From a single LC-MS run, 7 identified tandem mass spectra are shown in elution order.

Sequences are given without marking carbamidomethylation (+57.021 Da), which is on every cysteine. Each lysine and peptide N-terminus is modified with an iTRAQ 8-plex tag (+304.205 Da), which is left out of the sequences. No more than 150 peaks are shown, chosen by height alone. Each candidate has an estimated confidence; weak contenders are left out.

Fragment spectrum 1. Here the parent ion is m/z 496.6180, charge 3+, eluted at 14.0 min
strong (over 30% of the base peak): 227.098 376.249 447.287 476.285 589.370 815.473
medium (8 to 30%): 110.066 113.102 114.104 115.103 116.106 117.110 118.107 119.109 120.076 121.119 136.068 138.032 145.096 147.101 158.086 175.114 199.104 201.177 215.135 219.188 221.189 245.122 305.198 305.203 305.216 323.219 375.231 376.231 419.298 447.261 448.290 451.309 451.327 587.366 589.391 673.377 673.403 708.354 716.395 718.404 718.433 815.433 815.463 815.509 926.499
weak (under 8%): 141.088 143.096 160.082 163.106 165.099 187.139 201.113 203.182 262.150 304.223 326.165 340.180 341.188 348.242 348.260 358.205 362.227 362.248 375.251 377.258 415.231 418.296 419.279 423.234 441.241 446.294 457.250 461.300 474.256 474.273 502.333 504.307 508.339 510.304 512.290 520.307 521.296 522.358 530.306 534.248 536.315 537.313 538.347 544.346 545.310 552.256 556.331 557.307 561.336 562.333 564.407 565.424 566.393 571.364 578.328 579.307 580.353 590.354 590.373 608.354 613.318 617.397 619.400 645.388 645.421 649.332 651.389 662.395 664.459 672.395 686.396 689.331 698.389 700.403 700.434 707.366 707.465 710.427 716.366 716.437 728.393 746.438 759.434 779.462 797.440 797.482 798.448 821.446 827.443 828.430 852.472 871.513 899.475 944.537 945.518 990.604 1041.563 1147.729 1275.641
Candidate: AAPEPEITISR
Conf.: 99%
Also possible: none found
Molecular formula: C58[13C]7H110N17[15N]O21; Explained intensity: 39%; Bonds covered: 9 of 10
Labelled peaks: 113.102 [reporter ion]; 114.104 [reporter ion]; 115.103 [reporter ion]; 116.106 [reporter ion]; 117.110 [reporter ion]; 118.107 [reporter ion]; 119.109 [reporter ion]; 121.119 [reporter ion]; 245.122 [y2-17]; 262.150 [y2]; 348.260 [a1]; 358.205 [y3-17]; 375.231 [y3]; 376.249 [b1]; 419.298 [a2]; 447.287 [b2]; 448.290 [b2 13C]; 476.285 [y4]; 544.346 [b3]; 571.364 [y5-18]; 589.370 [y5]; 590.373 [y5 13C]; 645.388 [a4]; 673.377 [b4]; 700.403 [y6-18]; 718.404 [y6]; 797.440 [y7-18]; 798.448 [y7-17]; 815.463 [y7]; 899.475 [b6]; 926.499 [y8-18]; 1041.563 [y9]

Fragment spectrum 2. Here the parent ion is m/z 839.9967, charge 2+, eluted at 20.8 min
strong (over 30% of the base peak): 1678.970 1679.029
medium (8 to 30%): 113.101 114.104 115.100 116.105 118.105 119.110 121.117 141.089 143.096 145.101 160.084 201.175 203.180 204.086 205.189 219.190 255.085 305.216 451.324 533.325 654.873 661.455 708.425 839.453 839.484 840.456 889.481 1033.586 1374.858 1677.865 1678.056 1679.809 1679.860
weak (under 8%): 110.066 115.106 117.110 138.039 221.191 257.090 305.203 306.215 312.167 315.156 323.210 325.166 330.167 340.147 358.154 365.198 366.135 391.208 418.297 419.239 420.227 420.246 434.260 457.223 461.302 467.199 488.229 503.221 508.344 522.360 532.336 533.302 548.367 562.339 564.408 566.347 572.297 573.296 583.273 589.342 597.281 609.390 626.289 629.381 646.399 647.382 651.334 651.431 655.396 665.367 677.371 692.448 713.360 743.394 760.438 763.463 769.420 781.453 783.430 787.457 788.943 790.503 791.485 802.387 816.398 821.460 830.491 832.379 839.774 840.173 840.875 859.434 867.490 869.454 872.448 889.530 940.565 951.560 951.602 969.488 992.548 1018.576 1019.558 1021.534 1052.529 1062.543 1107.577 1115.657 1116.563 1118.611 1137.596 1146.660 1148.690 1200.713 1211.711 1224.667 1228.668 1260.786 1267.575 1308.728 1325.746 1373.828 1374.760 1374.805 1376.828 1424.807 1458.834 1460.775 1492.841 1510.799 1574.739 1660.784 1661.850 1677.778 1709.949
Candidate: LDLNEEPLK
Conf.: 90%
Also possible: none found
Molecular formula: C61[13C]14H127N17[15N]2O23; Explained intensity: 17%; Bonds covered: 8 of 8
Labelled peaks: 114.104 [reporter ion]; 115.106 [reporter ion]; 116.105 [reporter ion]; 117.110 [reporter ion]; 118.105 [reporter ion]; 119.110 [reporter ion]; 121.117 [reporter ion]; 418.297 [b1]; 451.324 [y1]; 533.325 [b2]; 564.408 [y2]; 646.399 [b3]; 661.455 [y3]; 760.438 [b4]; 790.503 [y4]; 889.481 [b5]; 1033.586 [y6]; 1146.660 [y7]; 1228.668 [b8]

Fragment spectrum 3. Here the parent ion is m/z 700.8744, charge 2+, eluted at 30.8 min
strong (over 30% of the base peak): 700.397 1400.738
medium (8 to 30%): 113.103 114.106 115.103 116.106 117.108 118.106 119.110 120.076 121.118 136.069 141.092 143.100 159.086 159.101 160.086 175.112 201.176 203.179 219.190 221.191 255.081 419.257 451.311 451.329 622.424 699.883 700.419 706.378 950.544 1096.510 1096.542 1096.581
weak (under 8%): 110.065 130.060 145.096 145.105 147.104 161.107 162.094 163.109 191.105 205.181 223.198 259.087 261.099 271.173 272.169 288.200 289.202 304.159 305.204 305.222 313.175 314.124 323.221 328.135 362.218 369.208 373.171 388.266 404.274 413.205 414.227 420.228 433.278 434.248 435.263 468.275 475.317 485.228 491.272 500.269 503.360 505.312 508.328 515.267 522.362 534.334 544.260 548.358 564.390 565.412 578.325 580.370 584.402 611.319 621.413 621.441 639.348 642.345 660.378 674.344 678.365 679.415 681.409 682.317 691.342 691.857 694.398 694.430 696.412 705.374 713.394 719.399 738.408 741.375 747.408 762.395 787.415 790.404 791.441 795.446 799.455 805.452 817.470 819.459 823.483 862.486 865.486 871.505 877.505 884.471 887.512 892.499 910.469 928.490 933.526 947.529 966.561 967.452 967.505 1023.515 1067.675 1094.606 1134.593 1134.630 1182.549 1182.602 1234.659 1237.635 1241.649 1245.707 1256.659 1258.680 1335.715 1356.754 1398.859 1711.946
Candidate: EGYSWWIR
Conf.: 90%
Also possible: none found
Molecular formula: C60[13C]7H93N16[15N]O16; Explained intensity: 15%; Bonds covered: 5 of 7
Labelled peaks: 113.103 [reporter ion]; 114.106 [reporter ion]; 115.103 [reporter ion]; 116.106 [reporter ion]; 117.108 [reporter ion]; 118.106 [reporter ion]; 119.110 [reporter ion]; 121.118 [reporter ion]; 271.173 [y2-17]; 288.200 [y2]; 434.248 [b1]; 491.272 [b2]; 642.345 [y4-18]; 691.857 [precursor-18^2]; 741.375 [b4]; 747.408 [y5]; 910.469 [y6]

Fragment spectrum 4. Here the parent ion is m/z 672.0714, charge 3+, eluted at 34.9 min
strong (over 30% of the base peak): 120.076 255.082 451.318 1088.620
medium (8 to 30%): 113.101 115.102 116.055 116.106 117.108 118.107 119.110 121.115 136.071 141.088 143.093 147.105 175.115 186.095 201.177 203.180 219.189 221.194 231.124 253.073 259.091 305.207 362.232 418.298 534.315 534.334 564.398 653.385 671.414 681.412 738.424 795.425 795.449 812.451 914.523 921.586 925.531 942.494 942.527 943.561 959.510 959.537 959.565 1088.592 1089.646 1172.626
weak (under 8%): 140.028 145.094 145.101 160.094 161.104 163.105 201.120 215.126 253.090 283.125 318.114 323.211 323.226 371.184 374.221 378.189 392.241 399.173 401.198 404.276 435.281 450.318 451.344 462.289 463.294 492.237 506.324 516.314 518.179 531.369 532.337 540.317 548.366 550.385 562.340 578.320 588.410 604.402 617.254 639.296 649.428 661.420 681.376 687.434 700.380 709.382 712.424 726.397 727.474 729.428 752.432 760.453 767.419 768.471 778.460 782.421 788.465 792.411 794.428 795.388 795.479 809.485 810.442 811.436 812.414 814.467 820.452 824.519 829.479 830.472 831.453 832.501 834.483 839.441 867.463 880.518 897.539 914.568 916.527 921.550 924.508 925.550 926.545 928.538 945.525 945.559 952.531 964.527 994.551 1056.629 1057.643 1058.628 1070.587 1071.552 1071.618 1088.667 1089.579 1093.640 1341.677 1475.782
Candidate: LLGYENVPPYLK
Conf.: 90%
Also possible: none found
Molecular formula: C82[13C]14H152N20[15N]2O24; Explained intensity: 14%; Bonds covered: 9 of 11
Labelled peaks: 115.102 [reporter ion]; 116.106 [reporter ion]; 117.108 [reporter ion]; 118.107 [reporter ion]; 119.110 [reporter ion]; 121.115 [reporter ion]; 418.298 [b1]; 451.318 [y1]; 564.398 [y2]; 588.410 [b3]; 727.474 [y3]; 824.519 [y4]; 880.518 [b5]; 921.586 [y5]; 994.551 [b6]; 1093.640 [b7]

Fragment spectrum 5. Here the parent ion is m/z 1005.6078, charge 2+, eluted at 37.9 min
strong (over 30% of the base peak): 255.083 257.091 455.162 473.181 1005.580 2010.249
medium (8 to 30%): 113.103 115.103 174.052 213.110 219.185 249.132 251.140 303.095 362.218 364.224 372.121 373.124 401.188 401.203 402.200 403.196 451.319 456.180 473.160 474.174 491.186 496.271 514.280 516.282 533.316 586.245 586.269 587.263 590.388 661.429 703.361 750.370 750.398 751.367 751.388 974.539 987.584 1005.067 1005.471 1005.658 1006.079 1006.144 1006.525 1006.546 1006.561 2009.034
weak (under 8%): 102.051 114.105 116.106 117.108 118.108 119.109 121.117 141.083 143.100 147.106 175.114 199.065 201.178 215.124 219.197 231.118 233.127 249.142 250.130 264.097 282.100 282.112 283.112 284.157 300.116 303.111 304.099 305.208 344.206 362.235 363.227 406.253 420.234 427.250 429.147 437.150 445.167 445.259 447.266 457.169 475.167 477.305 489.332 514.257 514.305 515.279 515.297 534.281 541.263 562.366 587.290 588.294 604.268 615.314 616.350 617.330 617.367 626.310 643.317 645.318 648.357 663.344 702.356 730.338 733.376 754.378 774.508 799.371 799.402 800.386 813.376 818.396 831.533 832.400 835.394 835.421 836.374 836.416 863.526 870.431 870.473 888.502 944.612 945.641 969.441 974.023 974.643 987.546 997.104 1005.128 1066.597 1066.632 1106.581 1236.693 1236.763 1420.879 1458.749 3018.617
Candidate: TALALGISQELGTK
Conf.: 90%
Also possible: none found
Molecular formula: C75[13C]14H156N22[15N]2O27; Explained intensity: 9%; Bonds covered: 8 of 13
Labelled peaks: 113.103 [reporter ion]; 114.105 [reporter ion]; 115.103 [reporter ion]; 116.106 [reporter ion]; 117.108 [reporter ion]; 118.108 [reporter ion]; 119.109 [reporter ion]; 121.117 [reporter ion]; 406.253 [b1]; 451.319 [y1]; 477.305 [b2]; 590.388 [b3]; 661.429 [b4]; 774.508 [b5]; 831.533 [b6]; 944.612 [b7]; 997.104 [precursor-17^2]; 1066.597 [y7]; 1236.693 [y9]

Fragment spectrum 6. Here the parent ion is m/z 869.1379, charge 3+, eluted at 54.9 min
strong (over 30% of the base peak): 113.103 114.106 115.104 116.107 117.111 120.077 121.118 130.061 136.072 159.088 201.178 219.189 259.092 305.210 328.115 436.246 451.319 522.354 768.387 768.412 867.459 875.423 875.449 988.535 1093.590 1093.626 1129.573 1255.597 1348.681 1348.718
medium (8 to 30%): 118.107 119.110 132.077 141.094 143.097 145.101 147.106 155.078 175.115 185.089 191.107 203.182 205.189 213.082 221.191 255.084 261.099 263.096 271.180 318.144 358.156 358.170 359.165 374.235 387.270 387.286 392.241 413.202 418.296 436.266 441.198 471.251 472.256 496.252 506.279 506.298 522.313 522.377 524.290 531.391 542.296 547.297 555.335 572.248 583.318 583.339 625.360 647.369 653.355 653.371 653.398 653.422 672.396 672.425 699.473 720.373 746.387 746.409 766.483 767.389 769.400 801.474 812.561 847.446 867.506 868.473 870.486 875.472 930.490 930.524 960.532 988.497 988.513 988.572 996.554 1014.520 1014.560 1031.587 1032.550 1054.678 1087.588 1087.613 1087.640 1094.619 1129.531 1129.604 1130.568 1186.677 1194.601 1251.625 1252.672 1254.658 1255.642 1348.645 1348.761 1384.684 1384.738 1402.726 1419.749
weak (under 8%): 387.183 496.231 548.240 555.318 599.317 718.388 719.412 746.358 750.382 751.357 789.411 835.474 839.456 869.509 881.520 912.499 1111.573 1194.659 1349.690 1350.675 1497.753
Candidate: MFYEIVVAPGYTEEGLDVLR
Conf.: 90%
Also possible: none found
Molecular formula: C113[13C]7H185N26[15N]O35S; Explained intensity: 23%; Bonds covered: 13 of 19
Labelled peaks: 113.103 [reporter ion]; 114.106 [reporter ion]; 115.104 [reporter ion]; 116.107 [reporter ion]; 117.111 [reporter ion]; 118.107 [reporter ion]; 119.110 [reporter ion]; 121.118 [reporter ion]; 175.115 [y1]; 271.180 [y2-17]; 305.210 [intact tag]; 387.270 [y3]; 436.246 [b1]; 555.318 [a2]; 583.318 [b2]; 672.396 [y6]; 718.388 [a3]; 746.387 [b3]; 875.423 [b4]; 930.490 [y8]; 988.497 [b5]; 1014.520 [y9-17]; 1087.588 [b6]; 1194.601 [y10]; 1251.625 [y11]; 1348.681 [y12]; 1349.690 [y12 13C]

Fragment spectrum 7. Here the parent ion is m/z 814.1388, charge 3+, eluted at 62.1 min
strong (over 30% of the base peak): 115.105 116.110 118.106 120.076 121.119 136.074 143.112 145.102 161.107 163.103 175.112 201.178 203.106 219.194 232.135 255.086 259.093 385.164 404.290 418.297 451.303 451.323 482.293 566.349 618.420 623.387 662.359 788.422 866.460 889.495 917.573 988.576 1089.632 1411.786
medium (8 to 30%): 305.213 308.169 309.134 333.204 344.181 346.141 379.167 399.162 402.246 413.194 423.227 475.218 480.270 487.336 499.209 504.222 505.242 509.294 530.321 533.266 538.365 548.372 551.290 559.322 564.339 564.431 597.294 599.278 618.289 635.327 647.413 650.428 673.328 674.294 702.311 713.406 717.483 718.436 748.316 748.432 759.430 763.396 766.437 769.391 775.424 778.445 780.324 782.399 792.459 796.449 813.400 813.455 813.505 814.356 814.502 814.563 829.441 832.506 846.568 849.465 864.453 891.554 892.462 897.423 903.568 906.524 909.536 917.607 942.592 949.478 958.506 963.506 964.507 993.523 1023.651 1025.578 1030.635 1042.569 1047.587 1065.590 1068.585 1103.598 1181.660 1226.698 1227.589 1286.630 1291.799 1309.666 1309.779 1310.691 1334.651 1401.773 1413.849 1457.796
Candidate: ISLVEALTGYTVNLTTLDGR
Conf.: 90%
Also possible: none found
Molecular formula: C101[13C]7H182N27[15N]O35; Explained intensity: 14%; Bonds covered: 8 of 19
Labelled peaks: 115.105 [reporter ion]; 116.110 [reporter ion]; 118.106 [reporter ion]; 121.119 [reporter ion]; 136.074 [Y immonium]; 305.213 [intact tag]; 418.297 [b1]; 618.420 [b3]; 662.359 [y6]; 717.483 [b4]; 775.424 [y7]; 917.573 [b6]; 1030.635 [b7]; 1309.666 [y12]

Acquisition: The sample was prepared from Arachis hypogaea. The sample: run type: fraction series; material: shell; extract: high-pH reversed-phase peptide fraction; itraq channels: mixed treatment conditions. The peptides come from proteins digested with trypsin. Run on TripleTOF 5600.